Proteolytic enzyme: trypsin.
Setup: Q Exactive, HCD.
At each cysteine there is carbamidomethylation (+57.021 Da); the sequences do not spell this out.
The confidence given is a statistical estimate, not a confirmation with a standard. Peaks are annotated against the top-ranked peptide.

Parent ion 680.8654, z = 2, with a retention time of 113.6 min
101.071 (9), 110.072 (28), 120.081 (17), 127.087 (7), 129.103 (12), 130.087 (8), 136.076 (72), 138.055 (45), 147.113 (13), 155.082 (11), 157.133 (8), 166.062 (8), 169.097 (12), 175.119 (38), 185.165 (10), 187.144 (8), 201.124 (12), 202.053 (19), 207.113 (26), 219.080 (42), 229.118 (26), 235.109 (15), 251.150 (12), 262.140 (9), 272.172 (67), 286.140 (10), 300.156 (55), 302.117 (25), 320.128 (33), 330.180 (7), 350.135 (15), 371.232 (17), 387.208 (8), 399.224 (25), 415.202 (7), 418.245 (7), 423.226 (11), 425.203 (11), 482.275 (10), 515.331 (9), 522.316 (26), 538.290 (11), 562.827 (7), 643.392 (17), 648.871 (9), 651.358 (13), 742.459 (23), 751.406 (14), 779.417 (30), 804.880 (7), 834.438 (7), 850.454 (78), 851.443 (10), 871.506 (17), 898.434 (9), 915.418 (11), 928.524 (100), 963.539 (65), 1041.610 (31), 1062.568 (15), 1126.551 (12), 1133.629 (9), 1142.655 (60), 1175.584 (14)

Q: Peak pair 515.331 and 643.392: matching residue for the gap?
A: It works out to 128.061, which fits glutamine (Q) (residue mass 128.059).

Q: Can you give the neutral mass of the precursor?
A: 1359.716 Da, the result of (m/z minus 1.00728) times 2.

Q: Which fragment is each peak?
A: 928.524: y8, 1142.655: y10, 300.156: int. LGE, 219.080: b2, 175.119: y1, 320.128: b3, 1041.610: y9, 302.117: b3-H2O, 399.224: int. LGEV, 742.459: y6, 643.392: y5, 871.506: y7, 155.082: b2-CH4SO, 286.140: int. GEV, 515.331: y4, 648.871: prec-CH4SO++, 101.071: immonium Q, 562.827: y10-H2O++, 415.202: b4-H2O

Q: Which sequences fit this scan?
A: AM(ox)TLGEVQQLVR 99%

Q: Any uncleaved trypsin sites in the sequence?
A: The peptide contains none.

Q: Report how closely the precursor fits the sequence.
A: m/z (calc) = 680.8663; error = -1.3 ppm.